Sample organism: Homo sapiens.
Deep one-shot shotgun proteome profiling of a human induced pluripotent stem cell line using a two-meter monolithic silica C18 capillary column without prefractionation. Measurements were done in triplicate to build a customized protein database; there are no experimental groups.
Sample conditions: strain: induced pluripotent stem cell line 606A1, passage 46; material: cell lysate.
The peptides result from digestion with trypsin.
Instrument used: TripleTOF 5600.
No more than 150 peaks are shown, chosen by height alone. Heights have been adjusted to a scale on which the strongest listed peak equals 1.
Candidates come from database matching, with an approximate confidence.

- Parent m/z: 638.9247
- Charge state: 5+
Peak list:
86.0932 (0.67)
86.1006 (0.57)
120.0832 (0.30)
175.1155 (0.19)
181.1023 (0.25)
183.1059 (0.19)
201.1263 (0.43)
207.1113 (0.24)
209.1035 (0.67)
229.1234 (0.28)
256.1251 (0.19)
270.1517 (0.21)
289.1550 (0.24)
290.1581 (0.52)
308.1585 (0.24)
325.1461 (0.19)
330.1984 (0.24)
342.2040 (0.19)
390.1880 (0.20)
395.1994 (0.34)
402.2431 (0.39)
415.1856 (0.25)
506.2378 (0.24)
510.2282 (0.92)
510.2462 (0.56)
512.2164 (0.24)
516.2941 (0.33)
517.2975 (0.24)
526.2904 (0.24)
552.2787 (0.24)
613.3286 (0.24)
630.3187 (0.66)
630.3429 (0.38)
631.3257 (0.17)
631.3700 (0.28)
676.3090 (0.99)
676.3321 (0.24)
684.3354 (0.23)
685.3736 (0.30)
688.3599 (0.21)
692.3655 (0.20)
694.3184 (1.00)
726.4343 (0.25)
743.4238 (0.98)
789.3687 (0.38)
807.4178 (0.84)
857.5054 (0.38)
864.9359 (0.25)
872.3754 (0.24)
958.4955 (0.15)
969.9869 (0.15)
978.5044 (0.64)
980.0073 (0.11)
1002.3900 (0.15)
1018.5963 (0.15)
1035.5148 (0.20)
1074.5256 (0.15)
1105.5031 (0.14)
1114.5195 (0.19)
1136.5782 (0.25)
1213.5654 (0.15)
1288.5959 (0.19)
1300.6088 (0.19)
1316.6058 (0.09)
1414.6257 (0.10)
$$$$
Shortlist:
- HAVSDPSILDSLDLNEDEREVLINNINR (0.90)
PTMs: none
Precursor error: -1.0 ppm
Share of listed intensity explained: 45%
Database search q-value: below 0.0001
Protein's organism: Homo sapiens
Interpreted peaks:
175.1155 y1
209.1035 b2
290.1581 b3-H2O
342.2040 int(ILD)
395.1994 b4
402.2431 y3
510.2282 b5
516.2941 y4
517.2975 y4+i
526.2904 int(PSILD)
630.3429 y5
676.3090 b7-H2O
685.3736 y11^2
694.3184 b7
743.4238 y6
807.4178 y13^2
969.9869 y16-NH3^2
978.5044 y16^2
1035.5148 b10